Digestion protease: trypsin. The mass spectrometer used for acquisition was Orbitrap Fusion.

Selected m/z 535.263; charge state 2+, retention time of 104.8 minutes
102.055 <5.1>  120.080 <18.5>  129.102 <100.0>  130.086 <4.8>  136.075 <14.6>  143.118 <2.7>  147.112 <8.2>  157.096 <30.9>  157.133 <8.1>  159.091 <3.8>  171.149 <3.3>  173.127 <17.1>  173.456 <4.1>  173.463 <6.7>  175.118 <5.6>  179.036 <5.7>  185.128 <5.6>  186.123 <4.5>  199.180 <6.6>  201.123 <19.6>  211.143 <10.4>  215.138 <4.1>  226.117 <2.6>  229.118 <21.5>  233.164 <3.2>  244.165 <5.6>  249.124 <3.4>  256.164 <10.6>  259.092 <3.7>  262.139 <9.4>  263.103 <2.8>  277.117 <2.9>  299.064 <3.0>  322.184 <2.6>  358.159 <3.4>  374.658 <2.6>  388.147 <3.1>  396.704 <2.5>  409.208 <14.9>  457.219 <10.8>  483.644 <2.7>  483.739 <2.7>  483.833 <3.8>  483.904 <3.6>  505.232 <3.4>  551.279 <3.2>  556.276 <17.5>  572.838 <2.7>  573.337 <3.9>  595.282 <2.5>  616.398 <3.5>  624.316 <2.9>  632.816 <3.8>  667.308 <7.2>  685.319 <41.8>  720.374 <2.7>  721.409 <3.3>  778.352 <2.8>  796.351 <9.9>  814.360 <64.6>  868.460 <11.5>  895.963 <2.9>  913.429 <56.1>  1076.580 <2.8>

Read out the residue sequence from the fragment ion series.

With m/z 535.263 and charge 2+, the precursor has a neutral mass of 1068.511 Da.

y fragments, read from the C-terminus, starting with one water and one proton (19.018):
y1 147.112: +128.094 = K
y2 262.139: +115.027 = D
y3 409.208: +147.069 = F
y4 556.276: +147.068 = F
y5 685.319: +129.043 = E
y6 814.360: +129.041 = E
y7 913.429: +99.069 = V
MH+ minus the last y ion: 156.09 = a gap that could be R, or G + V

b series from the N-terminal end, starting value H+ (1.007):
b(n) 157.096: +156.089 = a gap that could be R, or G + V
b(n) 256.164: +99.068 = V

Sequence with mass gaps: <156.089>VEEFFDK.

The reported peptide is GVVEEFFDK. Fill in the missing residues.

156.089 Da is GV, whose residues add up to 156.090.
The peptide's calculated mass is 1068.513 Da.

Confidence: 99%
Peak labels: {"102.055": "imm. E", "120.080": "imm. F", "129.102": "a2", "130.086": "y1-17", "147.112": "y1", "157.096": "b2", "201.123": "VE-28 internal", "229.118": "VE internal", "249.124": "EF-28 internal", "256.164": "b3", "259.092": "EE internal", "262.139": "y2", "263.103": "FD internal", "277.117": "EF internal", "358.159": "VEE internal", "409.208": "y3", "457.219": "y7^2", "505.232": "VEEF internal", "556.276": "y4", "667.308": "y5-18", "685.319": "y5", "796.351": "y6-18", "814.360": "y6", "913.429": "y7"}